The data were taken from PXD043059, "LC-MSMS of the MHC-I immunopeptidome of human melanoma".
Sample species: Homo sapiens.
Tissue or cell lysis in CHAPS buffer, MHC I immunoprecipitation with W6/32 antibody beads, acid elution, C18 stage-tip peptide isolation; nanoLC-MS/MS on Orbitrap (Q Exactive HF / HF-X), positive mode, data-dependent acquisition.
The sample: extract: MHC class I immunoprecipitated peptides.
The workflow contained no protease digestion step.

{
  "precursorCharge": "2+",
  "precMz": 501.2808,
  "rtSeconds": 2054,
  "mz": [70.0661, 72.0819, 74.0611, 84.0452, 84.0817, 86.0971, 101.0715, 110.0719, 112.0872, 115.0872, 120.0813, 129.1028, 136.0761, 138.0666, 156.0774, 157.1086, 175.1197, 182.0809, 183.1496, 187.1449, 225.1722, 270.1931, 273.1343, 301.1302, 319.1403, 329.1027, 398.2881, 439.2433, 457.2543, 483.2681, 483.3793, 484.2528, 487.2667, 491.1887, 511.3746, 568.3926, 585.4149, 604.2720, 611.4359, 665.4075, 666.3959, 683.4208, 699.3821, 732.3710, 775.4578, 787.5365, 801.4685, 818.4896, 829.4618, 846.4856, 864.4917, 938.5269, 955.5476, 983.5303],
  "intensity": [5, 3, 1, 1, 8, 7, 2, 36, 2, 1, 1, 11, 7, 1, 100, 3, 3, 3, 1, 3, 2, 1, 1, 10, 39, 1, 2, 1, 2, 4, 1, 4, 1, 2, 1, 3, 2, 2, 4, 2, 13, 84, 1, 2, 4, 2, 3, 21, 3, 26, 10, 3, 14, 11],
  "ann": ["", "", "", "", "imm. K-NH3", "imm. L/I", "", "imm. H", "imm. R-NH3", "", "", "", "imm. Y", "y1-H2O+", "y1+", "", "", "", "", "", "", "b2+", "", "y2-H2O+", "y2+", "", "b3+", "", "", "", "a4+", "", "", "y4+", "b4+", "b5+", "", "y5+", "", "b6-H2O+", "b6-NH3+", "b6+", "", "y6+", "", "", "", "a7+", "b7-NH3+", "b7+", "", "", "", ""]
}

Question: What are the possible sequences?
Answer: RIKLGDYH
Chance of being right: 99%
Not ruled out: n/a

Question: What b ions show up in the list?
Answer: b2, b3, b4, b5, b6 and b7.

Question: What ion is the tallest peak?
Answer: The ion y1+ gives the peak at m/z 156.0774; it corresponds to the last residue (H), charge 1+.